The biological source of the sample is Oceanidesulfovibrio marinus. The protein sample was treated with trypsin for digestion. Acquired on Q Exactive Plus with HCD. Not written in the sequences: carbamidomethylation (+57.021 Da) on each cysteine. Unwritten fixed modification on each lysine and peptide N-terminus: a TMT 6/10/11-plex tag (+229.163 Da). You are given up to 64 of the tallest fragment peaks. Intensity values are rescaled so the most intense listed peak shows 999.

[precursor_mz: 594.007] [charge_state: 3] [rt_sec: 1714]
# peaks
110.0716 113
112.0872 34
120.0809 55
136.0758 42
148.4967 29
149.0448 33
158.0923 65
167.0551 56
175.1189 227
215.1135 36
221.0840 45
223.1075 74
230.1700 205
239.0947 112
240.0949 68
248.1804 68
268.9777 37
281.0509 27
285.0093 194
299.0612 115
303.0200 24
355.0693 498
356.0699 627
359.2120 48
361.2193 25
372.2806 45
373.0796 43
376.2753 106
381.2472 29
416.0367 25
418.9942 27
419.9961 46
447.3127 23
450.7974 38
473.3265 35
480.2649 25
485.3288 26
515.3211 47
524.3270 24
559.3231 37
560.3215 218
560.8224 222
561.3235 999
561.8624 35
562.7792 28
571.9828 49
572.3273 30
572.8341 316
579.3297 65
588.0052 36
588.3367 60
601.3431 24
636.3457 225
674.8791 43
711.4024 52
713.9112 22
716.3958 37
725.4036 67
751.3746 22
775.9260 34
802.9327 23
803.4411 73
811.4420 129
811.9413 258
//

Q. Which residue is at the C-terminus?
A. That is arginine (R).

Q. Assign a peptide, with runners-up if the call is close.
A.
  EALKEN(deam)GFTVGR (confidence 99%)

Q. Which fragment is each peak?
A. R-NH3 immonium = 112.09, F immonium = 120.08, y1-NH3 = 158.09, y1 = 175.12, y2-NH3 = 215.11, cleaved tag = 230.17, b1 = 359.21, b4++ = 450.80, b5++ = 515.32, b6++ = 572.83, y5 = 579.33, precursor-H2O+++ = 588.01, precursor-NH3+++ = 588.34, b7++ = 601.34, y6 = 636.35, b8++ = 674.88, y11++ = 711.40, b9-H2O++ = 716.40, b9++ = 725.40, y7 = 751.37, b11++ = 803.44

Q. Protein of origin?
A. ACT domain-containing protein (DQK91_07130, A0A6P1ZK42), residues 57 to 68.

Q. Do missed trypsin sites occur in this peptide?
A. The number of missed sites is 1: after K4.